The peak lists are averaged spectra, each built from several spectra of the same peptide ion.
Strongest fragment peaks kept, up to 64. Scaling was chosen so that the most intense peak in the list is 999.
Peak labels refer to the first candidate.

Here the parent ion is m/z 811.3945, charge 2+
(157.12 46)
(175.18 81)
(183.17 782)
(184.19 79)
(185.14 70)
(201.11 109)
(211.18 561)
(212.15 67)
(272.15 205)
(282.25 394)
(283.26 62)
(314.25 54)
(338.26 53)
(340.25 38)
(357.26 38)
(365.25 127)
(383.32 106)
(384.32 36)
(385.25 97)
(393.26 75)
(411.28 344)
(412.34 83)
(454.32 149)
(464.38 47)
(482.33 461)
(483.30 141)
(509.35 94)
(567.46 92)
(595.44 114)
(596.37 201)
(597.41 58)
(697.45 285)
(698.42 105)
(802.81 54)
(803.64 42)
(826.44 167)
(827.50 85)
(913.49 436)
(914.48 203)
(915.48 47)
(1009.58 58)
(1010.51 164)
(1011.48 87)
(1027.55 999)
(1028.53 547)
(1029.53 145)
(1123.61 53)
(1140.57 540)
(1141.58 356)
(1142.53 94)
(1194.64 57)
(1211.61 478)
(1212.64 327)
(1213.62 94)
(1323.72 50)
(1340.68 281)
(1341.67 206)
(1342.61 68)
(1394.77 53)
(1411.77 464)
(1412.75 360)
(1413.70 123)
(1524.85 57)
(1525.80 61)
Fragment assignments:
* 175.18 = y1 +R
* 338.26 = y2 +Y
* 509.35 = y4 +GN
* 596.37 = y5 +S
* 697.45 = y6 +T
* 826.44 = y7 +E
* 913.49 = y8 +S
* 1027.55 = y9 +N
* 1140.57 = y10 +I
* 1211.61 = y11 +A
* 1340.68 = y12 +E
* 1411.77 = y13 +A
* 1524.85 = y14 +L
* 211.18 = b2 +PL
* 282.25 = b3 +A
* 411.28 = b4 +E
* 482.33 = b5 +A
* 595.44 = b6 +I
* 157.12 = y1-H2O
* 1010.51 = y9-NH3
* 1123.61 = y10-NH3
* 1194.64 = y11-NH3
* 1323.72 = y12-NH3
* 1394.77 = y13-NH3
* 393.26 = b4-H2O
* 464.38 = b5-H2O
* 183.17 = a2
* 383.32 = a4
* 454.32 = a5
* 567.46 = a6
* 412.34 = b4 M+1
* 483.30 = b5 M+1
* 597.41 = y5 M+1
* 698.42 = y6 M+1
* 827.50 = y7 M+1
* 914.48 = y8 M+1
* 1011.48 = y9-NH3 M+1
* 1028.53 = y9 M+1
* 1141.58 = y10 M+1
* 1212.64 = y11 M+1
* 1341.67 = y12 M+1
* 1412.75 = y13 M+1
* 1525.80 = y14 M+1
Assignment: PLAEAINSETSGNYR, probability 0.99
Share of listed intensity explained: 86%

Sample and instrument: Source organism: Zea mays. Ion dissociation was performed by HCD. Fragment tolerance: 0.5 m/z.